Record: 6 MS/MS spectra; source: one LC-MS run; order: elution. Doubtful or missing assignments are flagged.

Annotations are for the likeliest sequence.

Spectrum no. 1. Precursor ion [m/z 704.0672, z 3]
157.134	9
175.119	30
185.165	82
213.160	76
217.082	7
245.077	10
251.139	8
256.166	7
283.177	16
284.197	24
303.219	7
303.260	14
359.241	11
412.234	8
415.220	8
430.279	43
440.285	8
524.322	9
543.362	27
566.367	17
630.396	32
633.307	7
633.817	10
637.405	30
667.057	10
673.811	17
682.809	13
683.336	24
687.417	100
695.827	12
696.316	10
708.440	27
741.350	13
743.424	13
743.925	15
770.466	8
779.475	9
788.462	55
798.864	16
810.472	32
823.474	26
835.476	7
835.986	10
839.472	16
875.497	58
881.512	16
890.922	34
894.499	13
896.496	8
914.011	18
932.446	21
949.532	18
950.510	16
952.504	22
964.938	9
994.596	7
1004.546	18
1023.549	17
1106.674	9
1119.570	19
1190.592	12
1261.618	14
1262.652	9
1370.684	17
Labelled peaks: 687.417 [y6+], 185.165 [a2+], 213.160 [b2+], 875.497 [y8+], 788.462 [y7+], 430.279 [y3+], 630.396 [y5+], 175.119 [y1+], 543.362 [y4+], 284.197 [b3+], 1119.570 [y10+], 914.011 [y18++], 949.532 [y19++], 1004.546 [y9+], 566.367 [b6+], 283.177 [internal-PGK], 359.241 [y2+], 245.077 [internal-DE], 217.082 [internal-ES], 256.166 [internal-AK[+56.0262]]
Rank 1: IVAPGKGILAADESTGSIAK[+56.0262]R [probable]
Mass error: +0.2 ppm; Matched intensity: 52%; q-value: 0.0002; Source protein: Fructose-bisphosphate aldolase A (ALDOA, P04075); Protein positions: 23-43; Residues whose order the peaks leave open: I1-V2, P4-K6, G7-A11

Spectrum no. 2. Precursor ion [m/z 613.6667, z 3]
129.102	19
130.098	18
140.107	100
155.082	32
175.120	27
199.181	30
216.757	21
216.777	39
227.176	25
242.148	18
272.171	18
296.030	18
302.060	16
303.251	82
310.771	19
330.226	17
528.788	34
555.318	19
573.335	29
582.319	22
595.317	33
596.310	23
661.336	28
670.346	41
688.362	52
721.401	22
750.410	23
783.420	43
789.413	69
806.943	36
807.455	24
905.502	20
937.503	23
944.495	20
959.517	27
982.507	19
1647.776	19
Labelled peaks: 789.413 [y7+], 688.362 [y6+], 783.420 [b6+], 670.346 [b5+], 528.788 [y10++], 573.335 [y5+], 175.120 [y1+], 959.517 [y9+], 937.503 [b8+], 555.318 [b4+], 272.171 [y2+], 242.148 [b2+]
Rank 1: K[+56.0262]GEK[+56.0262]DIPGLTDTTVPR [outside chance]; else [+56.0262]-KGEK[+56.0262]DIPGLTDTTVPR [outside chance]
The site of the modification is ambiguous.

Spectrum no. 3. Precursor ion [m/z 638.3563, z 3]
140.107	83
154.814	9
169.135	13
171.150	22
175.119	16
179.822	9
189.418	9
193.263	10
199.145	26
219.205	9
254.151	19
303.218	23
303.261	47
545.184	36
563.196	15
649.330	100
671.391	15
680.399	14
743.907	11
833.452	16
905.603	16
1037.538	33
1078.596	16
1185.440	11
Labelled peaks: 649.330 [y5+], 1037.538 [y8+], 199.145 [b2+], 171.150 [a2+], 254.151 [internal-PVG], 175.119 [y1+], 833.452 [y6+], 680.399 [b7+], 743.907 [y13++]
Rank 1: VVVEPVGPVGFK[+56.0262]PETFR [uncertain]

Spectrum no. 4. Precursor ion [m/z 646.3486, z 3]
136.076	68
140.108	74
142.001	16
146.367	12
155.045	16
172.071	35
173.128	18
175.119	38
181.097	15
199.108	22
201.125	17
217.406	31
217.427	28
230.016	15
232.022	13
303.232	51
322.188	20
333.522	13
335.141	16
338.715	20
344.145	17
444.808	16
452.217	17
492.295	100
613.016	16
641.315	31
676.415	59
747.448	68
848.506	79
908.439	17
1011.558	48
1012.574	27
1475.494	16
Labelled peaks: 492.295 [y4+], 848.506 [y7+], 747.448 [y6+], 136.076 [imm. Y], 676.415 [y5+], 1011.558 [y8+], 175.119 [y1+], 172.071 [b2+], 641.315 [internal-PTVEVD], 199.108 [internal-PT], 338.715 [y5++], 322.188 [y2+], 173.128 [internal-TV-CO], 452.217 [b5-NH3+], 344.145 [internal-EVD], 201.125 [internal-TV], 908.439 [b9-NH3+], 155.045 [b2-NH3+], 181.097 [internal-PT-H2O]
Rank 1: GNPTVEVDLYTAK[+56.0262]GLFR with an M+1 precursor [probable]
Matched intensity: 67%; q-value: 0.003; Source protein: Gamma-enolase (ENO2, P09104); Protein positions: 16-32; Residues whose order the peaks leave open: G1-N2, P3-L9, G14-L15

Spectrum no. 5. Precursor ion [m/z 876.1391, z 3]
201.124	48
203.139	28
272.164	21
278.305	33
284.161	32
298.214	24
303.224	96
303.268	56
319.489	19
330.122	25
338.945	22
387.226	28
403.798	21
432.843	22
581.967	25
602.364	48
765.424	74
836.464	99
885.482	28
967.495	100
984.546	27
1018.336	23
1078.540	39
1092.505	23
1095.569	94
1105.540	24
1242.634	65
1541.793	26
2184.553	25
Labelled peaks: 836.464 [y7+], 1095.569 [y9+], 765.424 [y6+], 1242.634 [y10+], 201.124 [b2+], 602.364 [y5+], 1078.540 [y9-NH3+], 284.161 [b3-H2O+], 387.226 [internal-STVV]
Rank 1: ISTVVSSK[+56.0262]EVNK[+56.0262]FQMAYSNLLR [outside chance]

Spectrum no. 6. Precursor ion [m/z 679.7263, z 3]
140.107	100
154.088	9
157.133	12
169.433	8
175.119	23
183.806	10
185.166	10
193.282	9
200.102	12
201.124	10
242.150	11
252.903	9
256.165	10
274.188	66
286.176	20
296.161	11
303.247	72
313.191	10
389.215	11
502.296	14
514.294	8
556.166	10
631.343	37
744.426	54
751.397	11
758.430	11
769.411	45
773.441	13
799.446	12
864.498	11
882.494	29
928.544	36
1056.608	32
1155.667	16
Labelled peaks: 274.188 [y2+], 744.426 [y6+], 769.411 [b7+], 631.343 [y5+], 928.544 [y7+], 1056.608 [y8+], 882.494 [b8+], 175.119 [y1+], 286.176 [b2+], 1155.667 [y9+], 502.296 [y4+], 389.215 [y3+], 751.397 [b7-H2O+]
Rank 1: TK[+56.0262]IDPSALVQK[+56.0262]LELDVR [probable]
Mass error: +2.6 ppm; Matched intensity: 52%; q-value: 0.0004; Source protein: Ribosome biogenesis protein SLX9 homolog (SLX9, Q9NSI2); Protein positions: 56-72; Residues whose order the peaks leave open: T1-K2, I3-A7

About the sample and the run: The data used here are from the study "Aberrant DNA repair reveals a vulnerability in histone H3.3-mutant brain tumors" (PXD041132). Source organism: Homo sapiens. Recorded for this sample: run type: blank. Proteolysis was carried out with trypsin. Fragment spectra were generated by HCD and measured on Q Exactive HF.